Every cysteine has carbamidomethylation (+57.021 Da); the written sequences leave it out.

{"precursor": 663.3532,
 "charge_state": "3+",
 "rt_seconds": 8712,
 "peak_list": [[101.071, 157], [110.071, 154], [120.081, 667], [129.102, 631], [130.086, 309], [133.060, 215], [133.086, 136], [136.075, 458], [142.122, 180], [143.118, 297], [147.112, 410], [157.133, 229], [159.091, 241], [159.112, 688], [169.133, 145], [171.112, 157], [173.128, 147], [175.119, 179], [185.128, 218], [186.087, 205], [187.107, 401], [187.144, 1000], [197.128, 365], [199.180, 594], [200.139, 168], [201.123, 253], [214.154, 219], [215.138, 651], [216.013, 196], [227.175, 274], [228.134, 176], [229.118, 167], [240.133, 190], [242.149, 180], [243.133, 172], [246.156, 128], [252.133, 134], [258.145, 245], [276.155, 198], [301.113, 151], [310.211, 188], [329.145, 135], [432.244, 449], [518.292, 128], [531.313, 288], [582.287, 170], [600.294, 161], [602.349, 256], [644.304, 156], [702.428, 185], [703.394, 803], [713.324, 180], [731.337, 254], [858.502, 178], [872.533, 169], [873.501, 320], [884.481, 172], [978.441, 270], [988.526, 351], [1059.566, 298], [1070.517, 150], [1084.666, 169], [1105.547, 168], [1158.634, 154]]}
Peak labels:
* 147.112 = y1 +K
* 276.155 = y2 +E
* 432.244 = y4 +GV
* 531.313 = y5 +V
* 602.349 = y6 +A
* 703.394 = y7 +T
* 873.501 = y9 +GI
* 988.526 = y10 +D
* 1059.566 = y11 +A
* 1158.634 = y12 +V
* 187.107 = b2 +SV
* 600.294 = b6
* 731.337 = b7 +M
* 129.102 = y1-H2O
* 130.086 = y1-NH3
* 258.145 = y2-H2O
* 582.287 = b6-H2O
* 713.324 = b7-H2O
* 159.112 = a2
* 228.134 = internal-AVG
* 301.113 = internal-NAD
Assignment: SVNADIMVVADGITAVGVEK
Probability: 99%
Alternative assignments: none
Molecular formula: C85H146N22O30S
Calculated mass: 1987.0296 Da
Explained intensity: 40%
Backbone bonds with an ion: 13 of 19

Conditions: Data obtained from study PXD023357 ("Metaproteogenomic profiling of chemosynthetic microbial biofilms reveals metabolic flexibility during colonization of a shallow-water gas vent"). Experimental condition: organism: microbial mat metagenome (Epsilon- and Gammaproteobacteria); material: filamentous microbial biofilm; setting: shallow-water marine gas vent, about 3 m depth; extract: total protein, Laemmli buffer and urea, in-gel trypsin digest; method: label-free nanoLC-MS/MS, C18, Q Exactive HF, data-dependent acquisition. Enzyme used for proteolysis: trypsin.